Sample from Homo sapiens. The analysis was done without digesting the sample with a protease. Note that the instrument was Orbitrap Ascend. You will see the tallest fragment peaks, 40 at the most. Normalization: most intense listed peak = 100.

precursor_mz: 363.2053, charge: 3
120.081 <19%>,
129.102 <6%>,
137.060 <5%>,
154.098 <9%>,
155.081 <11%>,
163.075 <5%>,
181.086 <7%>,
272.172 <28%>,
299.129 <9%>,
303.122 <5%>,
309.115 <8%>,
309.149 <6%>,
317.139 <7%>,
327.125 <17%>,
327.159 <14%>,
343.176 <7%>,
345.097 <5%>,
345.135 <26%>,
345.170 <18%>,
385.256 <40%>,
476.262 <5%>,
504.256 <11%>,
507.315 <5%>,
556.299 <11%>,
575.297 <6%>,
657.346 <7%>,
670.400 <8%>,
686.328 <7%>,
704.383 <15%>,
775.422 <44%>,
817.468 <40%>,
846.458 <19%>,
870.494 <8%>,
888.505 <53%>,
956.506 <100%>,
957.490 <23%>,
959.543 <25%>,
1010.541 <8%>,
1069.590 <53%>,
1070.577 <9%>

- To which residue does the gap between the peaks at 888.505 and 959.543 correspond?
  Spacing 71.038 -> alanine (A), residue mass 71.037.

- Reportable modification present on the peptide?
  None to report.

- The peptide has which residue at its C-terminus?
  That is leucine or isoleucine (L/I).

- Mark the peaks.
  y3 +PRL 385.256
y5 +RE 670.400
y6 +F 817.468
y7 +A 888.505
y8 +A 959.543
b8 956.506
y7-H2O 870.494
b5-H2O 556.299
b6-NH3 686.328
b6-H2O++ 343.176
internal AFRE 504.256
immonium F 120.081

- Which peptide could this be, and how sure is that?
  QAAFREPRL (very high)